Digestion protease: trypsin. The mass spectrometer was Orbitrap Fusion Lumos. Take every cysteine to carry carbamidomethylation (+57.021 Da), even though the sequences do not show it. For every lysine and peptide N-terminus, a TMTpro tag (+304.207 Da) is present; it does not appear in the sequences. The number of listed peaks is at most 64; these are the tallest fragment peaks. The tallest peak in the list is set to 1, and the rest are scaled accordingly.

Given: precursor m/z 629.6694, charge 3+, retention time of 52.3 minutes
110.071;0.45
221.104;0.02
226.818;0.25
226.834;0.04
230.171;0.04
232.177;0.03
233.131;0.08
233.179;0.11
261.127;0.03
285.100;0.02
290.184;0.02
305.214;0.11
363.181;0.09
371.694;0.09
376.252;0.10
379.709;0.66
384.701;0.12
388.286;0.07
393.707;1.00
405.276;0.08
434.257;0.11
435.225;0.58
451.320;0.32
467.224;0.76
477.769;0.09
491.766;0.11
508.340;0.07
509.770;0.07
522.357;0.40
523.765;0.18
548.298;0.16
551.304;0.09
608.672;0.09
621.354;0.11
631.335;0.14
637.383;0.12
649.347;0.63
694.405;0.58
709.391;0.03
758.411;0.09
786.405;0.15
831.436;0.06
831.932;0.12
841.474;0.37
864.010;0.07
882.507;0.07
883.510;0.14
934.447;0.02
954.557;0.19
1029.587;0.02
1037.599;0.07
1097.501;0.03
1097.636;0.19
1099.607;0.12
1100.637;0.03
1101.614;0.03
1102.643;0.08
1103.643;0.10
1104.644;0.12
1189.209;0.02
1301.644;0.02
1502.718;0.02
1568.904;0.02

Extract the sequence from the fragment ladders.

The precursor's neutral mass is 1885.986 Da, given m/z 629.6694 and charge 3+.

From a start of water plus a proton (19.018), the y ions read from the C-terminal end:
y1 451.320: +432.302 = K(+304.21)
y2 522.357: +71.037 = A
y3 637.383: +115.026 = D
y4 694.405: +57.022 = G
y5 841.474: +147.069 = F
y6 954.557: +113.083 = L/I
Step from the final y ion to the whole peptide (MH+): 932.44 = an unread stretch

Start at 1.007 (a proton) and follow the b series from the N-terminus:
b1 434.257: +433.250 = E with the terminal +304.21
b2 548.298: +114.041 = N
b3 649.347: +101.049 = T
b4 786.405: +137.058 = H

The complement of y 954.557 lies 147.04 from b 786.405: M(+15.99)

Answer: the peptide is ENTHM[Oxidation]LFGDAK, with calculated mass 1885.985 Da. These steps cannot tell L from I.

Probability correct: 0.99
Peak identities:
  110.071 immonium H
  233.131 internal-M[Oxidation]L-CO
  261.127 internal-M[Oxidation]L
  285.100 internal-HM[Oxidation]
  305.214 tag ion
  384.701 b4-H2O++
  393.707 b4++
  434.257 b1
  451.320 y1
  467.224 b5++
  522.357 y2
  523.765 b6++
  548.298 b2
  551.304 y7++
  621.354 a3
  631.335 b3-H2O
  637.383 y3
  649.347 b3
  694.405 y4
  758.411 a4
  786.405 b4
  841.474 y5
  954.557 y6
  1037.599 y7-CH4SO
  1301.644 b9-CH4SO